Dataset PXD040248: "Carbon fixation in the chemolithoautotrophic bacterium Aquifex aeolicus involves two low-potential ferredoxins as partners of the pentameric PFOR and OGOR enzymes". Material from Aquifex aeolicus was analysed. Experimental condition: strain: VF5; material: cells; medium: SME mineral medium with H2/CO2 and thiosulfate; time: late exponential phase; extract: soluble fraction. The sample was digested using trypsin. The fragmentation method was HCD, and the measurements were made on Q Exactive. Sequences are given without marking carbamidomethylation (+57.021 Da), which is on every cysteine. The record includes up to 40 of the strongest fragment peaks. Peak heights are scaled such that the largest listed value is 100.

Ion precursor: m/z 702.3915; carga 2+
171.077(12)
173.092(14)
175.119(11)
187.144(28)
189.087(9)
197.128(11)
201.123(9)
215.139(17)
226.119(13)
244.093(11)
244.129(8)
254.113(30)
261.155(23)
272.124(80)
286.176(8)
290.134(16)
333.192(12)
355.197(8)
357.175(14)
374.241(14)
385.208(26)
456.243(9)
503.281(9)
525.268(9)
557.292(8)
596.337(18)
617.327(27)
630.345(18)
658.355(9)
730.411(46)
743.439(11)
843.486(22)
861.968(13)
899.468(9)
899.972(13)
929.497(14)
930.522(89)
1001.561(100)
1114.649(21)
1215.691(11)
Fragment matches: {"b2-H2O": 171.077, "TI-CO internal": 187.144, "b2": 189.087, "TI-H2O internal": 197.128, "SI internal": 201.123, "TI internal": 215.139, "NE internal": 244.093, "y2-NH3": 244.129, "y2": 261.155, "b3-H2O": 272.124, "TIA internal": 286.176, "b3": 290.134, "INE internal": 357.175, "y3": 374.241, "b4-H2O": 385.208, "b5-H2O": 456.243, "y4": 503.281, "y5": 617.327, "y6": 730.411, "y7": 843.486, "y8": 930.522, "y9": 1001.561, "y10": 1114.649, "y11": 1215.691}
Call: STTIASIINEINK
How sure: 0.99
Precursor error: +1.2 ppm | Share of listed intensity explained: 75% | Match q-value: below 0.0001 | Protein: Twitching mobility protein (pilU, O67906) | Position in protein: 140-152 | Neutral mass: 1402.768 Da | Order not shown by the fragments: S1-T2, N12-K13